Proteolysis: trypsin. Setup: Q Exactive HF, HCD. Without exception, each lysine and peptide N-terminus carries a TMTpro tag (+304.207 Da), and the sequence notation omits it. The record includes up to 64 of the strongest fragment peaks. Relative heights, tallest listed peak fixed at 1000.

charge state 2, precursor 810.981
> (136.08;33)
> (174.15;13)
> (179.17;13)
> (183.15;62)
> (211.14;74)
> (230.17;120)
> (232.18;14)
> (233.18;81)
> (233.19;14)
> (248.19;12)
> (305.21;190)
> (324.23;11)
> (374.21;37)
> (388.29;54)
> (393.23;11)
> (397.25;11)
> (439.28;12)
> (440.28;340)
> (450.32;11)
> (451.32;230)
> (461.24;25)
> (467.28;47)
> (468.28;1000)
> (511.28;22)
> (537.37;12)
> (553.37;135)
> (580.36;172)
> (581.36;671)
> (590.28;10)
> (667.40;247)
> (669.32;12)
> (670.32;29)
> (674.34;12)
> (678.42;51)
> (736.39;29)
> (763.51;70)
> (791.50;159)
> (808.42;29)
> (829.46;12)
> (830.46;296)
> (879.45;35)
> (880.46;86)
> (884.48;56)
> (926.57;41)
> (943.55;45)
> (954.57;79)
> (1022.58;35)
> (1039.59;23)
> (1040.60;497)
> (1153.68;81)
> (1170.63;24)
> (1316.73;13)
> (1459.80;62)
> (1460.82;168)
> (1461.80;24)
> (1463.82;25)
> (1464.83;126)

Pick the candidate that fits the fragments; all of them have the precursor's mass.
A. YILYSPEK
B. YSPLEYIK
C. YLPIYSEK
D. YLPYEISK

Candidate C. Per candidate, the matched b and y ions number 7 for A, 4 for B, 13 for C and 8 for D.

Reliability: very strong
Fragment ions:
b1 468.28
b2 581.36
y6 1040.60
a1 440.28
y4 830.46
y3 667.40
y1 451.32
cleaved tag 305.21
y2 580.36
b4 791.50
a2 553.37
y7 1153.68
b5 954.57
internal LP 211.14
a4 763.51
internal LP-CO 183.15
b3 678.42
y5 943.55
a5 926.57
internal PIY 374.21
y6-H2O 1022.58
immonium Y 136.08
internal PIYS 461.24
b7 1170.63
internal LPI 324.23
internal PIYSE 590.28